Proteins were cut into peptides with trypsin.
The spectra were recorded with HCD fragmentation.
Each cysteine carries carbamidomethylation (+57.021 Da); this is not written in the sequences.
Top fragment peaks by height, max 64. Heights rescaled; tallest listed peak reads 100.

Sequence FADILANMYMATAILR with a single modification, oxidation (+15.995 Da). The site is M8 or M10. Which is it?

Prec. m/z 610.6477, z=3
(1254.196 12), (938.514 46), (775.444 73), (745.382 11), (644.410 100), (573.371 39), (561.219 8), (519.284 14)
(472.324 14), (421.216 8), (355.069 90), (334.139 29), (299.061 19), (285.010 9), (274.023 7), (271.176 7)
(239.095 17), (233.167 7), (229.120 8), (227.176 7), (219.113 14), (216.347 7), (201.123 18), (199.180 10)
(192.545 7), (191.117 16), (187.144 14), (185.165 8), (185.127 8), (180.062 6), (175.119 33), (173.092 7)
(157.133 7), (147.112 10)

It sits on M8: FADILANM[Oxidation]YMATAILR. y7 at 775.444 and y8 at 938.514 can be explained by M8 but not by M10.

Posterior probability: 99%
What each peak is:
internal LA-CO 157.13
internal AT 173.09
y1 175.12
internal LA 185.13
a2 191.12
internal IL-CO 199.18
internal DI-CO 201.12
b2 219.11
internal IL 227.18
internal DI 229.12
y2-NH3 271.18
b3 334.14
y4 472.32
y5 573.37
y6 644.41
b7 745.38
y7 775.44
y8 938.51